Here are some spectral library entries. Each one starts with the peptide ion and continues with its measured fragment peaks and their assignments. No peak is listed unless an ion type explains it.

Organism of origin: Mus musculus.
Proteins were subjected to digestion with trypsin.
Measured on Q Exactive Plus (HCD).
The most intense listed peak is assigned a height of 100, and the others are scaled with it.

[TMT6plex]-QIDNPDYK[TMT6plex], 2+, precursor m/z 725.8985
230.17 / 100 <cleaved tag>
539.34 / 61 <y2>
358.23 / 55 <b1>
586.34 / 54 <b3>
376.27 / 26 <y1>
751.42 / 26 <y4>
865.46 / 22 <y5>
700.38 / 21 <b4>
330.23 / 20 <a1>
912.46 / 20 <b6>
471.31 / 14 <b2>
717.39 / 14 <precursor-NH3^2>
980.48 / 7 <y6>
443.32 / 6 <a2>
1093.57 / 6 <y7>
654.36 / 5 <y3>
848.44 / 4 <y5-NH3>
683.35 / 4 <b4-NH3>
136.08 / 3 <immonium Y>
672.39 / 3 <a4>
797.43 / 3 <b5>
895.43 / 3 <b6-NH3>
213.09 / 3 <internal-PD>
1075.52 / 3 <b7>
569.31 / 2 <b3-NH3>
Match probability: 0.99

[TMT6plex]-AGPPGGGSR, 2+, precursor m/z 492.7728
230.17 / 100 <cleaved tag>
358.23 / 97 <b2>
175.12 / 73 <y1>
301.21 / 58 <b1>
684.34 / 53 <y8>
273.21 / 41 <a1>
158.09 / 38 <y1-NH3>
627.32 / 30 <y7>
723.40 / 26 <b7>
483.77 / 21 <precursor-H2O^2>
666.37 / 18 <b6>
667.31 / 18 <y8-NH3>
530.27 / 18 <y6>
245.12 / 16 <y2-NH3>
112.09 / 14 <immonium R-NH3>
610.29 / 13 <y7-NH3>
302.14 / 13 <y3-NH3>
455.28 / 8 <b3>
609.35 / 8 <b5>
155.08 / 7 <internal-GP>
330.23 / 6 <a2>
309.15 / 6 <internal-GPPG>
262.15 / 5 <y2>
376.19 / 5 <y4>
581.36 / 5 <a5>
366.18 / 5 <internal-PPGGG>
157.11 / 4 <y1-H2O>
Match probability: 0.99

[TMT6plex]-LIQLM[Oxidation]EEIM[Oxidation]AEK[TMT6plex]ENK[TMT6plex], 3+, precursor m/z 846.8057
230.17 / 100 <cleaved tag>
825.81 / 52 <precursor-CH4SO^3 isotope>
343.25 / 37 <b1>
825.47 / 29 <precursor-CH4SO^3>
376.27 / 28 <y1>
456.34 / 20 <b2>
315.26 / 19 <a1>
584.39 / 19 <b3>
697.48 / 10 <b4>
490.32 / 9 <y2>
488.81 / 9 <y4^2>
619.36 / 7 <y3>
428.34 / 6 <a2>
588.85 / 6 <y6^2>
102.05 / 5 <immonium E>
1038.60 / 5 <b7-CH4SO>
1259.73 / 4 <y7-CH4SO>
556.40 / 4 <a3>
669.48 / 4 <a4>
780.51 / 4 <b5-CH4SO>
Match probability: 0.99

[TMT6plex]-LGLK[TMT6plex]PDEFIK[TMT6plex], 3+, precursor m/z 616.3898
230.17 / 100 <cleaved tag>
376.27 / 57 <y1>
541.85 / 35 <b6^2>
120.08 / 31 <immonium F>
435.81 / 20 <b4^2>
765.47 / 16 <y4>
977.55 / 16 <y6>
343.25 / 13 <b1>
400.27 / 10 <b2>
752.96 / 10 <y9^2>
489.36 / 9 <y2>
315.26 / 8 <a1>
513.36 / 8 <b3>
606.37 / 8 <b7^2>
679.91 / 7 <b8^2>
636.43 / 6 <y3>
102.06 / 5 <immonium E>
485.36 / 4 <a3>
528.37 / 4 <internal-GLK[TMT6plex]>
736.45 / 4 <b9^2>
Match probability: 0.99

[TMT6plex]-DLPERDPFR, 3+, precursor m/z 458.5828
419.24 / 100 <y3>
175.12 / 98 <y1>
345.20 / 77 <b1>
478.26 / 57 <b6^2>
230.17 / 46 <cleaved tag>
120.08 / 21 <immonium F>
158.09 / 20 <y1-NH3>
515.28 / 19 <y8^2>
430.29 / 17 <a2>
112.09 / 15 <immonium R-NH3>
217.13 / 11 <internal-PF-CO>
345.69 / 10 <y5^2>
402.21 / 9 <y3-NH3>
245.13 / 8 <internal-PF>
684.38 / 8 <b4>
272.13 / 8 <internal-RD>
102.06 / 7 <immonium E>
305.16 / 7 <y2-NH3>
450.22 / 6 <y7-NH3^2>
526.78 / 6 <b7^2>
802.38 / 5 <y6-NH3>
227.10 / 5 <internal-PE>
498.23 / 5 <internal-PERD>
199.11 / 5 <internal-PE-CO>
157.11 / 5 <y1-H2O>
899.43 / 5 <y7-NH3>
673.34 / 4 <y5-NH3>
322.19 / 4 <y2>
Match probability: 0.99